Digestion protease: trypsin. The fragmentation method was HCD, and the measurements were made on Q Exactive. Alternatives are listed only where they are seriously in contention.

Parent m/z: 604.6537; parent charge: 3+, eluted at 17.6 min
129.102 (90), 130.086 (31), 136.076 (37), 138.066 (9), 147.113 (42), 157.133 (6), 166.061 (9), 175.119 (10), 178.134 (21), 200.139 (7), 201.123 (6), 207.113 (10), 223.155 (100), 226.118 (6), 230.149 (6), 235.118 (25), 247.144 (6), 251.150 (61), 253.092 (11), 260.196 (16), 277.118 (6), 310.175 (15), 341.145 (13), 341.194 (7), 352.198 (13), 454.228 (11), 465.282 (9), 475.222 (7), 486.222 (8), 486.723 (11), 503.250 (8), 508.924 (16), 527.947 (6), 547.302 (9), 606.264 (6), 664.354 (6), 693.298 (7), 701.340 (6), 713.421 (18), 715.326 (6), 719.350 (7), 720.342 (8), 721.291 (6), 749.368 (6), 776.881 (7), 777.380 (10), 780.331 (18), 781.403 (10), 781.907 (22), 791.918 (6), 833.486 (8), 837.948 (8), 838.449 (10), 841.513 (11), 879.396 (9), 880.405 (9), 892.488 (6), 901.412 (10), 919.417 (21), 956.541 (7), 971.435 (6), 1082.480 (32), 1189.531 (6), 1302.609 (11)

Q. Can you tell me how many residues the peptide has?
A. The peptide has 15 residues.

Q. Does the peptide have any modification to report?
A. None to report.

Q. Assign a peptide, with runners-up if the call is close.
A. HISFSFHDKPENLIK - firm

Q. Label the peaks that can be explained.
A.
y1	147.113
y2	260.196
y6	713.421
y7	841.513
y8	956.541
y9++	547.302
y11++	664.354
y13++	781.403
y14++	837.948
b2	251.150
b6	719.350
b8	971.435
b8++	486.222
b12++	720.342
b13++	776.881
y1-H2O	129.102
y1-NH3	130.086
b6-H2O	701.340
a2	223.155
internal PEN	341.145
internal PENL	454.228
b13++ M+1	777.380
y14++ M+1	838.449

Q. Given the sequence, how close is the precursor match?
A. Using the theoretical m/z of 604.6528, one obtains an error of +1.5 ppm.

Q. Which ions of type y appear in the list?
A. y1, y2, y6, y7, y8, y9, y11, y13 and y14.

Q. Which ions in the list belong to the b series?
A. b2, b6, b8, b12 and b13.

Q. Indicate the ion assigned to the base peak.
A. The ion at m/z 223.155 is a2, corresponding to the first 2 residues (HI), charge 1+, minus CO.